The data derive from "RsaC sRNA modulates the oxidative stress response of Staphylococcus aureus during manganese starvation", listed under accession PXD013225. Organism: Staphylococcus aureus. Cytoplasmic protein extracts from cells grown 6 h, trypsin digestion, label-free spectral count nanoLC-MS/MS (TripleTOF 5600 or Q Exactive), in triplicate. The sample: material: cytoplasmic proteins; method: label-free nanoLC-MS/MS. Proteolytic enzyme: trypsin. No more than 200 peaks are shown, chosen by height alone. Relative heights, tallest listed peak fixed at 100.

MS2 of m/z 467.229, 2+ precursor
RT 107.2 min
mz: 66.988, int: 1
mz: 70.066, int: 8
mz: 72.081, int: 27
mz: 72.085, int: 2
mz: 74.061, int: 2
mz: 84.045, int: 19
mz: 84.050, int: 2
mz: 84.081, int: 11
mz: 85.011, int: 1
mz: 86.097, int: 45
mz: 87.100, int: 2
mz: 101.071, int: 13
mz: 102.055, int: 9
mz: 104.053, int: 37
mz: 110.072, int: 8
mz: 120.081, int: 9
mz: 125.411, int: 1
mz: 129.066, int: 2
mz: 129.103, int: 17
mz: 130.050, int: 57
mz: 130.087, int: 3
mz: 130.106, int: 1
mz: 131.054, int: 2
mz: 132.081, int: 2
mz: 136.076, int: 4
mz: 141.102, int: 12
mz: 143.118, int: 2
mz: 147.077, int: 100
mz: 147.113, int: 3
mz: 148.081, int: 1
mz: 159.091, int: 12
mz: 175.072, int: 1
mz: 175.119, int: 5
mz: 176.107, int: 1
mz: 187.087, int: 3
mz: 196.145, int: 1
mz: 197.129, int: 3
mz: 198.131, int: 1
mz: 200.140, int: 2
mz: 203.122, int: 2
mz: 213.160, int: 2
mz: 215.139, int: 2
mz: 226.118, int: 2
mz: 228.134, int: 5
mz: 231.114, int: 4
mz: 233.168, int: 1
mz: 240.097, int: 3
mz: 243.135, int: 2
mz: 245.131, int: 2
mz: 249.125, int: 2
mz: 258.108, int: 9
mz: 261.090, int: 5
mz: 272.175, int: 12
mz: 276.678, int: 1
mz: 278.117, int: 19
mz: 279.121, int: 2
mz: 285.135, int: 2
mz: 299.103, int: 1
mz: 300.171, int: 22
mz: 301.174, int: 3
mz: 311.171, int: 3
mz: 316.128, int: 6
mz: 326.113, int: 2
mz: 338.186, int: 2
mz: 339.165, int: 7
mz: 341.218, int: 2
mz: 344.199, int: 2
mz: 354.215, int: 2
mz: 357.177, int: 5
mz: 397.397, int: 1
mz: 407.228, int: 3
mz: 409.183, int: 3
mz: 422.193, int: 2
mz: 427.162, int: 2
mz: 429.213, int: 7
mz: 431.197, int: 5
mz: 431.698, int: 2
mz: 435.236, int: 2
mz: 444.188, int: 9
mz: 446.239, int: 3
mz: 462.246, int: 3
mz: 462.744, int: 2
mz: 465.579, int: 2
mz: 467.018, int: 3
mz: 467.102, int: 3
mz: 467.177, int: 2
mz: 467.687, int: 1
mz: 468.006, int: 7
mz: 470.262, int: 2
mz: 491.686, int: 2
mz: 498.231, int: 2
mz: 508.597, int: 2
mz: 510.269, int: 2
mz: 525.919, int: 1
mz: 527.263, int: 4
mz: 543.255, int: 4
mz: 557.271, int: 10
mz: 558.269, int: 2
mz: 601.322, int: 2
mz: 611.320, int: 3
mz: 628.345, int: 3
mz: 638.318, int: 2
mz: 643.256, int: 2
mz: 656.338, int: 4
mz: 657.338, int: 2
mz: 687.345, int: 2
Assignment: LWEQVMQ
How sure: 0.90
Not ruled out: nothing close
Explained intensity: 70%
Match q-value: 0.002
Order taken from the database: L1-W2
Explained peaks: y_1 = 147.08 | y_1-NH3 = 130.05 | imm. L/I = 86.10 | imm. M = 104.05 | imm. V = 72.08 | b_2 = 300.17 | y_2 = 278.12 | imm. E-H2O = 84.05 | imm. Q = 101.07 | imm. W = 159.09 | a_2 = 272.18 | b_4 = 557.27 | imm. E = 102.06 | internal WEQ = 444.19 | internal EQ = 258.11 | b_3 = 429.21 | internal EQV-H2O = 339.17 | internal WE = 316.13 | y_2-NH3 = 261.09 | internal EQV = 357.18 | internal QV = 228.13 | b_5 = 656.34 | internal WEQV = 543.26 | internal VM = 231.11 | a_5 = 628.35 | b_2 iso1 = 301.17 | internal EQ-H2O = 240.10 | y_1-H2O = 129.07 | internal QV-CO = 200.14 | imm. L/I iso1 = 87.10 | internal VM-CO = 203.12 | b_5 iso1 = 657.34 | y_2 iso1 = 279.12 | y_1-NH3 iso1 = 131.05 | b_4 iso1 = 558.27 | y_1 iso1 = 148.08